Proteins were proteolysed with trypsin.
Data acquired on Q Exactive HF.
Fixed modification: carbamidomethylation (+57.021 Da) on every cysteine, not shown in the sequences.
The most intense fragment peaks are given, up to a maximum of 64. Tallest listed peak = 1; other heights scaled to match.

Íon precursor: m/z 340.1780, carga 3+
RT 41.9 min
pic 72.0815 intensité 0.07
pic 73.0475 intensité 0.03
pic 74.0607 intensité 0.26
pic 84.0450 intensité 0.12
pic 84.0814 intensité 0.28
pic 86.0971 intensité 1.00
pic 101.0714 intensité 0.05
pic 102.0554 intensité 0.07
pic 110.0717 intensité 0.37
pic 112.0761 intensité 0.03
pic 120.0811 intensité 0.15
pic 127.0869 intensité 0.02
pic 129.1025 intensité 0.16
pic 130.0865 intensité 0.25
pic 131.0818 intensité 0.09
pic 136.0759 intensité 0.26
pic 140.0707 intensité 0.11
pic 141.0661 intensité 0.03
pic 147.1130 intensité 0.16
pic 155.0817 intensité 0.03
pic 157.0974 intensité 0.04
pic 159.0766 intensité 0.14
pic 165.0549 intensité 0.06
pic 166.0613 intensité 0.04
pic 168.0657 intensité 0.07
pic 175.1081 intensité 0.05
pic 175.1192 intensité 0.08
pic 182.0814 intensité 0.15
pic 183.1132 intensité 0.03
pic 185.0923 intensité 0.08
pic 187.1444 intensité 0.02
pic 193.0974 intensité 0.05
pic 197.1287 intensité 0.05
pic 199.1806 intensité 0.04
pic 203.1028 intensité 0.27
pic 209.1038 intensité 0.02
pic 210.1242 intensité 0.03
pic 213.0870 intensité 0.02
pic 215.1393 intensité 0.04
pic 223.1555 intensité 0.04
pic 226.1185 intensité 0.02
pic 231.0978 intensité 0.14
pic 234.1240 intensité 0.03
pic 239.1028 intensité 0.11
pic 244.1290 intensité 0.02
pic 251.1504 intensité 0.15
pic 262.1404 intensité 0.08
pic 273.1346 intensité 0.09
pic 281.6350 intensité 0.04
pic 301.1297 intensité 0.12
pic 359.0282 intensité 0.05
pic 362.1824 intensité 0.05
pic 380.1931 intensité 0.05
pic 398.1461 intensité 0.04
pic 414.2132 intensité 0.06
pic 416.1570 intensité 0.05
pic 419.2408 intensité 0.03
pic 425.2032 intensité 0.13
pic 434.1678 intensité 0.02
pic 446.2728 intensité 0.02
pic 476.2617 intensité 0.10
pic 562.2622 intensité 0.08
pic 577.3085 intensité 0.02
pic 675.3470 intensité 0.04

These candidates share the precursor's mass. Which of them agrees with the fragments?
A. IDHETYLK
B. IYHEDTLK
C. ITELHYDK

C. The b and y ion matches total 2 for A, 3 for B and 8 for C.

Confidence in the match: very strong
Peaks accounted for: 74.0607 (y(1)(2+)) | 84.0450 (imm(E-18)) | 84.0814 (imm(K-17)) | 86.0971 (imm(L/I)) | 102.0554 (imm(E)) | 110.0717 (imm(H)) | 129.1025 (y(1)-18) | 130.0865 (y(1)-17) | 136.0759 (imm(Y)) | 147.1130 (y(1)) | 187.1444 (a(2)) | 197.1287 (b(2)-18) | 203.1028 (TE-28 internal) | 213.0870 (TE-18 internal) | 215.1393 (b(2)) | 223.1555 (LH-28 internal) | 231.0978 (TE internal) | 244.1290 (y(2)-18) | 251.1504 (LH internal) | 262.1404 (y(2)) | 273.1346 (HY-28 internal) | 281.6350 (y(4)(2+)) | 301.1297 (HY internal) | 362.1824 (ELH-18 internal) | 380.1931 (ELH internal) | 414.2132 (LHY internal) | 416.1570 (HYD internal) | 425.2032 (y(3)) | 562.2622 (y(4)) | 675.3470 (y(5))